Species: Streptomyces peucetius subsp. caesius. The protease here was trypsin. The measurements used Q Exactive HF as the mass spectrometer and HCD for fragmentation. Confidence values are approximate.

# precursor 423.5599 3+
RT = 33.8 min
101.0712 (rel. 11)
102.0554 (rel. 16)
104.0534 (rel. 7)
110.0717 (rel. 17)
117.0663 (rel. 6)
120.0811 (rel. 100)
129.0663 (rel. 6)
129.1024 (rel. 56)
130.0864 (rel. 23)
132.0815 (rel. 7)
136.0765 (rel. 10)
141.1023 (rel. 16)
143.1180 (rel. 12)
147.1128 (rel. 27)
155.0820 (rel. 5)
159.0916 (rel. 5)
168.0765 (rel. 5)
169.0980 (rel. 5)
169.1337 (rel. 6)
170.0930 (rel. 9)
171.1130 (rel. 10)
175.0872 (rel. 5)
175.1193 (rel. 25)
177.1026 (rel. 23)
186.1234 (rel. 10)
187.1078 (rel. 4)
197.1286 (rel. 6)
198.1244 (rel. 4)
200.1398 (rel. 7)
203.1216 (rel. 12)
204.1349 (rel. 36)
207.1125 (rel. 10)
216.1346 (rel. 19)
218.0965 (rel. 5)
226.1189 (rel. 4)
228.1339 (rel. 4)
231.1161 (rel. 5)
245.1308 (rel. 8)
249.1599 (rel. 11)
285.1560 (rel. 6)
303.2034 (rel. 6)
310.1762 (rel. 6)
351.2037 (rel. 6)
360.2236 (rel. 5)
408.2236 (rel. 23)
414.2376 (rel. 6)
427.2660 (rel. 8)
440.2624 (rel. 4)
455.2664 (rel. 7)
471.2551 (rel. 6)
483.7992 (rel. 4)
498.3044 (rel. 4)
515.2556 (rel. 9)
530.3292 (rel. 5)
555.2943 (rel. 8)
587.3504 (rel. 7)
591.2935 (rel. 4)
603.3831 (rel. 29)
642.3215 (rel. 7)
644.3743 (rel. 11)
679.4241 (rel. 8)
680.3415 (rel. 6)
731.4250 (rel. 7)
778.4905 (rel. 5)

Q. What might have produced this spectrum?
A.
1. AKVAGAESFGFGK, 99%

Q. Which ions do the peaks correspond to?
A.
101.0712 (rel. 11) ?
102.0554 (rel. 16) imm E
104.0534 (rel. 7) ?
110.0717 (rel. 17) ?
117.0663 (rel. 6) ?
120.0811 (rel. 100) imm F
129.0663 (rel. 6) ?
129.1024 (rel. 56) y1-H2O
130.0864 (rel. 23) y1-NH3
132.0815 (rel. 7) ?
136.0765 (rel. 10) ?
141.1023 (rel. 16) b3-H2O++
143.1180 (rel. 12) ?
147.1128 (rel. 27) y1
155.0820 (rel. 5) ?
159.0916 (rel. 5) ?
168.0765 (rel. 5) ?
169.0980 (rel. 5) ?
169.1337 (rel. 6) ?
170.0930 (rel. 9) ?
171.1130 (rel. 10) ?
175.0872 (rel. 5) ?
175.1193 (rel. 25) ?
177.1026 (rel. 23) ?
186.1234 (rel. 10) y2-H2O
187.1078 (rel. 4) y2-NH3
197.1286 (rel. 6) ?
198.1244 (rel. 4) ?
200.1398 (rel. 7) b2
203.1216 (rel. 12) ?
204.1349 (rel. 36) y2
207.1125 (rel. 10) ?
216.1346 (rel. 19) ?
218.0965 (rel. 5) ?
226.1189 (rel. 4) ?
228.1339 (rel. 4) internal VAG
231.1161 (rel. 5) ?
245.1308 (rel. 8) ?
249.1599 (rel. 11) ?
285.1560 (rel. 6) ?
303.2034 (rel. 6) ?
310.1762 (rel. 6) ?
351.2037 (rel. 6) y3
360.2236 (rel. 5) ?
408.2236 (rel. 23) y4
414.2376 (rel. 6) ?
427.2660 (rel. 8) b5
440.2624 (rel. 4) ?
455.2664 (rel. 7) ?
471.2551 (rel. 6) ?
483.7992 (rel. 4) ?
498.3044 (rel. 4) b6
515.2556 (rel. 9) ?
530.3292 (rel. 5) ?
555.2943 (rel. 8) y5
587.3504 (rel. 7) ?
591.2935 (rel. 4) ?
603.3831 (rel. 29) ?
642.3215 (rel. 7) y6
644.3743 (rel. 11) ?
679.4241 (rel. 8) ?
680.3415 (rel. 6) ?
731.4250 (rel. 7) ?
778.4905 (rel. 5) ?

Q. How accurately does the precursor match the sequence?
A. +1.4 ppm, based on a calculated m/z of 423.5593.